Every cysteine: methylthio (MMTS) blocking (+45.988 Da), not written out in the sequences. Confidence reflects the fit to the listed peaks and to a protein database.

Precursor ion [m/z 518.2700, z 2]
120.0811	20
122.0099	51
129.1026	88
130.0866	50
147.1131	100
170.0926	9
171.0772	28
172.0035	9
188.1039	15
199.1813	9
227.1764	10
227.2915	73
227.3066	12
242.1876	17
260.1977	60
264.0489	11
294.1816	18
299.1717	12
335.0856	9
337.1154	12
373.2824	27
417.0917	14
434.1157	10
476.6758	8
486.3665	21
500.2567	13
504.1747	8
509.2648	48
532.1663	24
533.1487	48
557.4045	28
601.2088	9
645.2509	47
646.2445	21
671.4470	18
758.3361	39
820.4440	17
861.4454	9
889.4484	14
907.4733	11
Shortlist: {"QSCNALLLK": "99%"}
Chemical formula: C43H78N12O13S2
Share of listed intensity explained: 68%
Bonds covered: 8 of 8
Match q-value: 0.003
Order taken from the database: none
Ions assigned: y1 (147.1131); y2 (260.1977); y3 (373.2824); y4 (486.3665); y5 (557.4045); y6 (671.4470); y7 (820.4440); y8 (907.4733); y1-H2O (129.1026); y1-NH3 (130.0866); y2-H2O (242.1876); b5-H2O (532.1663); b5-NH3 (533.1487); b6-H2O (645.2509); b7-H2O (758.3361); a2 (188.1039); precursor-H2O++ (509.2648); internal-LL-CO (199.1813); internal-LL (227.1764); internal-CN (264.0489); internal-NAL (299.1717); internal-CNA (335.0856)

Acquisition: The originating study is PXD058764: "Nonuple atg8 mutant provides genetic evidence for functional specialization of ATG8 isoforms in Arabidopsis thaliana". Sample species: Arabidopsis thaliana. Conditions of this sample: strain: Col-0; material: seedlings, 7-day-old; extract: streptavidin pull-down of biotinylated proteins, on-bead trypsin digest. Protein digestion was performed with trypsin. How were the spectra acquired? On Orbitrap Exploris 480, using HCD.